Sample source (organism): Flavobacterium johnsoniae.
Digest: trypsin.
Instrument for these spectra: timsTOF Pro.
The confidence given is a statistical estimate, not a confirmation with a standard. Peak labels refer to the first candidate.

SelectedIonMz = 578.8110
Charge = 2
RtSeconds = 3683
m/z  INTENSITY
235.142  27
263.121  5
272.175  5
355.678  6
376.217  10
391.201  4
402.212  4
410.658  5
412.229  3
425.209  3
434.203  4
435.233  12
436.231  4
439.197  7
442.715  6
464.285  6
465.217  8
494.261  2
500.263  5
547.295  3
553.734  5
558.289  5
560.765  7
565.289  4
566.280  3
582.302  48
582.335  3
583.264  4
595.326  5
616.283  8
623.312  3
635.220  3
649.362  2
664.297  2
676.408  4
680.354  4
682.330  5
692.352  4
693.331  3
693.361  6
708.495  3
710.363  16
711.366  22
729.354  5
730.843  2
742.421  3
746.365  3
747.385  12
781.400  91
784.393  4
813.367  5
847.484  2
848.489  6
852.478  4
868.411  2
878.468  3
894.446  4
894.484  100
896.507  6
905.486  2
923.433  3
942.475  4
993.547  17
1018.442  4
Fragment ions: 272.175 is y2, 435.233 is y3, 582.302 is y4, 710.363 is y5, 355.678 is y5++, 781.400 is y6, 391.201 is y6++, 894.484 is y7, 993.547 is y8, 376.217 is b3, 693.331 is y5-NH3, 558.289 is b5-NH3, 868.411 is b7-NH3, 235.142 is a2, 439.197 is QFY internal
Ranking:
- YVIAQFYPR (confidence 99%)
Modified residues: none
Elemental formula: C57H81N13O13
Calculated monoisotopic mass: 1155.6077 Da
Mass error: -0.2 ppm
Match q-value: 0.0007
Observed mass: 1155.607 Da
Specificity: one end was not made by the enzyme
Order not shown by the fragments: P8-R9